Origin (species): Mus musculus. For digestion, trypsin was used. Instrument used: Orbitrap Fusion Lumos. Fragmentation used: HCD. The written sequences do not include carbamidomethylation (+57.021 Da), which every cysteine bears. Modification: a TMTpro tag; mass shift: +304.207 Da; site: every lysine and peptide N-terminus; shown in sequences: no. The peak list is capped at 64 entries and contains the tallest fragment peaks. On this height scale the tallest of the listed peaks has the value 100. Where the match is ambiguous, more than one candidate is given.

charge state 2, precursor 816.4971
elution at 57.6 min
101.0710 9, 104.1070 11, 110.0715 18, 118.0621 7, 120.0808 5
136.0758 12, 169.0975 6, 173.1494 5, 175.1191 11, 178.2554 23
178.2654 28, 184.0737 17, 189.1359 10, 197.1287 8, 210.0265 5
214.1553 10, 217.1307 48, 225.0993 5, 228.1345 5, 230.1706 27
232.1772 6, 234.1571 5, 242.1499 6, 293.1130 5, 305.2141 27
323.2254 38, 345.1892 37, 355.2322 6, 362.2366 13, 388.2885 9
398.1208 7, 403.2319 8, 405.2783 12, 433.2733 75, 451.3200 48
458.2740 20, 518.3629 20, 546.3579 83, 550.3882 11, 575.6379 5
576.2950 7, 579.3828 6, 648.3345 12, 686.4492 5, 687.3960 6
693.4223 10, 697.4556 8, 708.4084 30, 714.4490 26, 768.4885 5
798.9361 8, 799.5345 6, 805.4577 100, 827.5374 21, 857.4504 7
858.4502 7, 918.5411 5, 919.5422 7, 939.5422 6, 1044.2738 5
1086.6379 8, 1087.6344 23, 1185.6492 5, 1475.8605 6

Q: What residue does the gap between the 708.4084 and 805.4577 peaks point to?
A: Peak-to-peak difference 97.0493; matches proline (P), residue mass 97.0528.

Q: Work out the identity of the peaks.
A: 451.3200 -> y1 +K; 708.4084 -> y3 +PC; 805.4577 -> y4 +P; 918.5411 -> y5 +L; 1086.6379 -> y7 +PA; 362.2366 -> b1 +G; 433.2733 -> b2 +A; 546.3579 -> b3 +I; 714.4490 -> b5 +PA; 827.5374 -> b6 +L; 405.2783 -> a2; 518.3629 -> a3; 686.4492 -> a5; 799.5345 -> a6; 169.0975 -> internal PA; 305.2141 -> cleaved tag

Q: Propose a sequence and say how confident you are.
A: {"GAIPALPPCK": "firm, 99%"}